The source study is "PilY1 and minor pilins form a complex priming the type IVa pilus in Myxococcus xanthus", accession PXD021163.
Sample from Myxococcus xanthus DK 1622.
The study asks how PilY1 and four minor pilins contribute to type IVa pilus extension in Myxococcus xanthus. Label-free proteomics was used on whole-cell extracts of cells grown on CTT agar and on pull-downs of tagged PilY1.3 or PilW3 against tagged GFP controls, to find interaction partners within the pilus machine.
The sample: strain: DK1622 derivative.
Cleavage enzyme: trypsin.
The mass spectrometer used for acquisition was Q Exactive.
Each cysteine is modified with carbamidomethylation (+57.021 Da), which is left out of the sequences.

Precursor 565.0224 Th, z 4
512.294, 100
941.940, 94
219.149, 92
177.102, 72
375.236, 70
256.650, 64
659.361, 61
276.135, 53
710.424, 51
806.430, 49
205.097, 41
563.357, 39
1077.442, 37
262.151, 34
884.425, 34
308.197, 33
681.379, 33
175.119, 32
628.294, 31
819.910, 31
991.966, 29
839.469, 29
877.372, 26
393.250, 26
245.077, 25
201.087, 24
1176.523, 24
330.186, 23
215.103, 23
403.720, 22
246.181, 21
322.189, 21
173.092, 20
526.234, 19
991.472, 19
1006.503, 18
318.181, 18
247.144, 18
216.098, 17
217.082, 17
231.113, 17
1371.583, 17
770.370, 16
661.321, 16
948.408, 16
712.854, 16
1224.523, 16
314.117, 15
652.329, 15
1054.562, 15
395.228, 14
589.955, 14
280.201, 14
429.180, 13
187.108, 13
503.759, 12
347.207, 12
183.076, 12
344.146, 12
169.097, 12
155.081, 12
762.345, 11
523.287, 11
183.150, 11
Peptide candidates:
#1 AGFVDEVDRFDAEFFHISR	very strong
Mass error: +0.2 ppm
Bonds covered: 12 of 18
Stretches of unproven order: A1-F3, V4-D5, R9-D11, A12-E13
Peak assignments: 175.119 -> y1, 262.151 -> y2, 375.236 -> y3, 512.294 -> y4, 256.650 -> y4^2, 659.361 -> y5, 330.186 -> y5^2, 806.430 -> y6, 403.720 -> y6^2, 1006.503 -> y8, 503.759 -> y8^2, 712.854 -> y11^2, 770.370 -> y12^2, 819.910 -> y13^2, 884.425 -> y14^2, 589.955 -> y14^3, 991.472 -> y16^2, 661.321 -> y16^3, 276.135 -> b3, 628.294 -> b16^3, 177.102 -> int(GF-28), 187.108 -> int(VD-28), 205.097 -> int(GF), 215.103 -> int(VD), 217.082 -> int(DE-28), 219.149 -> int(FV-28), 245.077 -> int(DE), 247.144 -> int(FV), 344.146 -> int(VDE), 991.966 -> y16^2 iso1
Likely also present: EAMPPLSQEFGLFVK (3+, m/z 564.96): 201.087 -> b2, 246.181 -> y2, 393.250 -> y3, 429.180 -> b4, 526.234 -> b5, 563.357 -> y5, 710.424 -> y6, 839.469 -> y7, 1054.562 -> y9